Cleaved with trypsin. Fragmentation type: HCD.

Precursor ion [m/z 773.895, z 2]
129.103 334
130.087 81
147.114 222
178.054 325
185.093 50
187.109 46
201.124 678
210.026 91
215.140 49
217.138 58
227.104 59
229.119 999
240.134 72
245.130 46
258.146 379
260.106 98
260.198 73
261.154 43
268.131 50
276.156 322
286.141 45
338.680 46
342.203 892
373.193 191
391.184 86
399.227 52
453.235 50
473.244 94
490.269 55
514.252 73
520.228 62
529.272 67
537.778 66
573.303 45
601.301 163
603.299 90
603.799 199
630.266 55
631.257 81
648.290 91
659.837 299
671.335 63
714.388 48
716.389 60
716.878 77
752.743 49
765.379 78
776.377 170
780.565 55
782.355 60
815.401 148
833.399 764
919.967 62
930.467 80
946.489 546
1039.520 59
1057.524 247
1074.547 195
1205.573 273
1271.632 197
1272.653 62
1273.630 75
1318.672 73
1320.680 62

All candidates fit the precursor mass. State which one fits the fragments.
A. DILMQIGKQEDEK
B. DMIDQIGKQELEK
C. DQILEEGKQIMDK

A, that is, DILMQIGKQEDEK.

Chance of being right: 99%
Peak annotations:
y1-H2O	129.103
y1-NH3	130.087
y1	147.114
a2	201.124
internal LM-CO	217.138
b2	229.119
internal LM	245.130
y2-H2O	258.146
internal MQ	260.106
y2	276.156
b3	342.203
internal LMQ	373.193
y3	391.184
b4	473.244
y4	520.228
y9²⁺	537.778
b5	601.301
y10²⁺	603.299
y5-NH3	631.257
y5	648.290
y11²⁺	659.837
b6	714.388
y12²⁺	716.389
precursor-NH3²⁺	765.379
y6	776.377
y7-H2O	815.401
y7	833.399
y8	946.489
y9-NH3	1057.524
y9	1074.547
y10	1205.573
b11	1271.632
y11	1318.672